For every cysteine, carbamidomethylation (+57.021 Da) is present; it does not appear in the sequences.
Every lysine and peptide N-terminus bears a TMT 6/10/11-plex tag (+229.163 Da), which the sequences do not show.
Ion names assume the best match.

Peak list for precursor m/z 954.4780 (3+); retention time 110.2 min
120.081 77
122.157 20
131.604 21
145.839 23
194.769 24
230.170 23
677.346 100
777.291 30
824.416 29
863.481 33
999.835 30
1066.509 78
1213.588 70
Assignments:
863.481,y_6+
677.346,b_4+
824.416,b_5+
1066.509,b_7+
1213.588,b_8+
120.081,imm(F)
230.170,tag ion
What it could be:
1. FGQDFNQFLQAGVDMAGQSQSK - 60%
2. none of these - 40%

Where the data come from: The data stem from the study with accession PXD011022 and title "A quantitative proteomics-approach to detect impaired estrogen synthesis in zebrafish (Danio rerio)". Biological source: Danio rerio. Recorded for this sample: material: testis; time: 21 days exposure. The digest was prepared with trypsin. The instrument in this experiment was Q Exactive.